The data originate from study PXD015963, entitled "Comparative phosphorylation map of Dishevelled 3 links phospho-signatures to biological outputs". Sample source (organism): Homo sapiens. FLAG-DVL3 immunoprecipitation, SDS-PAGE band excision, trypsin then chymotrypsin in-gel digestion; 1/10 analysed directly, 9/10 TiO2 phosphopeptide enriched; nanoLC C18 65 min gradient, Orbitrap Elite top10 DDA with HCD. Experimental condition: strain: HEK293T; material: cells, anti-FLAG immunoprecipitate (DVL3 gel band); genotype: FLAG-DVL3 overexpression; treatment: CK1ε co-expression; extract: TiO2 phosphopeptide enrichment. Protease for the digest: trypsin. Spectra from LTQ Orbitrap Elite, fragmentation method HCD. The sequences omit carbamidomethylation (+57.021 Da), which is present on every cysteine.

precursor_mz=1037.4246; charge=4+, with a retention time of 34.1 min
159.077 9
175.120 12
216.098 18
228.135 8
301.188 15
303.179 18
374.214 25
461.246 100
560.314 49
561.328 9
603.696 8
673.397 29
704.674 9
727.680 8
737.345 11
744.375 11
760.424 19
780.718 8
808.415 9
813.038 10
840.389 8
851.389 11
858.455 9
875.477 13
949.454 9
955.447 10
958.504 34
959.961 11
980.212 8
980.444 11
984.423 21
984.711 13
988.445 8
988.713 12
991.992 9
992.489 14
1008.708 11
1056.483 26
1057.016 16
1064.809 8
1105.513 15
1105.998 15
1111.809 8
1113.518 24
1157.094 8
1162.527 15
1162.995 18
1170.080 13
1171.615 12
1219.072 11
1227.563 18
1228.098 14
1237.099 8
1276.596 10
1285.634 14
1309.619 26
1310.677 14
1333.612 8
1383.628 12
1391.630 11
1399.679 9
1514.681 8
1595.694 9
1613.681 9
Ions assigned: 175.120 = y(1) +R | 303.179 = y(2) +Q | 374.214 = y(3) +A | 461.246 = y(4) +S | 560.314 = y(5) +V | 673.397 = y(6) +L | 760.424 = y(7) +S | 1056.483 = y(9) +T(ph)D | 159.077 = b(2) +TG | 216.098 = b(3) +G | 744.375 = b(8) | 1309.619 = b(13) | 813.038 = b(24)+++ | 958.504 = y(9)-H3PO4 | 1113.518 = b(23)-H3PO4++ | 1227.563 = b(25)-H3PO4++ | 228.135 = int. NL
Best candidate: TGGIGDSRPPSFHPHAGGGS(ph)QENLDNDT(ph)ET(ph)DSLVSAQR - unlikely, 35%; else TGGIGDSRPPSFHPHAGGGS(ph)QENLDNDT(ph)ETDS(ph)LVSAQR - unlikely, 20%; else TGGIGDSRPPSFHPHAGGGS(ph)QENLDNDTET(ph)DS(ph)LVSAQR - unlikely, 5%; else TGGIGDSRPPS(ph)FHPHAGGGSQENLDNDT(ph)ET(ph)DSLVSAQR - unlikely, 5%; else another sequence or form - unlikely, 35%
Localization is not certain.